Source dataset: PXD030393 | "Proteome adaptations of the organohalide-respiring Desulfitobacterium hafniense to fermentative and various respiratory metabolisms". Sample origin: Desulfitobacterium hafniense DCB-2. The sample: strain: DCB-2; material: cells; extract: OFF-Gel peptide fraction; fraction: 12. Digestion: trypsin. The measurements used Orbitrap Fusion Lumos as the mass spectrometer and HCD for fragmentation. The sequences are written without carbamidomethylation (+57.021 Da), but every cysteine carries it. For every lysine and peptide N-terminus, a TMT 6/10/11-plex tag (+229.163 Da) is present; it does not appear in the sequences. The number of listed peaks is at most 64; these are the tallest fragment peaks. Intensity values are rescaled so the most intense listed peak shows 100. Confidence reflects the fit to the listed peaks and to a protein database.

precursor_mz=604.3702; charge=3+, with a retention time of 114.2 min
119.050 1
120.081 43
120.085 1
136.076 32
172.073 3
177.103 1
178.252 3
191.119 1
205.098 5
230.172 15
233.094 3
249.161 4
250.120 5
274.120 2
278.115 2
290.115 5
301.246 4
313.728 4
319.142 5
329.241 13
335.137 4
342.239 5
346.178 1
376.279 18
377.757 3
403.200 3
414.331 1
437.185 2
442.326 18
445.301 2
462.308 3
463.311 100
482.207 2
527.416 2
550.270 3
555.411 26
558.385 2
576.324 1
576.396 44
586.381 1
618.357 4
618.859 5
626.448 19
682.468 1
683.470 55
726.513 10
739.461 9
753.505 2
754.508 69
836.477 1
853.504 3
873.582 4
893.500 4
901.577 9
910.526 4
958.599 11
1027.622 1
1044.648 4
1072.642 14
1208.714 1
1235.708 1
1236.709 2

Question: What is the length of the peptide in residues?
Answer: It contains 13 residues.

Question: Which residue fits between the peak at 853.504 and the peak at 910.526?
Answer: Peak-to-peak difference 57.022; matches glycine (G), residue mass 57.021.

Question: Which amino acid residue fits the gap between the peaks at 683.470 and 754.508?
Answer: The step is 71.038; alanine (A) has residue mass 71.037 and matches it.

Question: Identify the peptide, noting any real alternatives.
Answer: VLLAGAFGNYISK, 99%

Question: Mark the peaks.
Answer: 120.081 = F immonium; 136.076 = Y immonium; 172.073 = GN internal; 177.103 = FG-CO internal; 205.098 = FG internal; 230.172 = whole tag; 250.120 = NY-CO internal; 278.115 = NY internal; 301.246 = a(1); 319.142 = FGN internal; 329.241 = b(1); 335.137 = GNY internal; 376.279 = y(1); 414.331 = a(2); 442.326 = b(2); 445.301 = y(2)-H2O; 463.311 = y(2); 482.207 = FGNY internal; 527.416 = a(3); 555.411 = b(3); 558.385 = y(3)-H2O; 576.396 = y(3); 626.448 = b(4); 683.470 = b(5); 726.513 = a(6); 739.461 = y(4); 754.508 = b(6); 836.477 = y(5)-NH3; 853.504 = y(5); 873.582 = a(7); 893.500 = y(6)-NH3; 901.577 = b(7); 910.526 = y(6); 958.599 = b(8); 1044.648 = a(9); 1072.642 = b(9); 1235.708 = b(10); 1236.709 = b(10) isotope

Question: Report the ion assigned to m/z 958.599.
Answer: The peak at m/z 958.599 belongs to b(8), i.e. the first 8 residues (VLLAGAFG), charge 1+.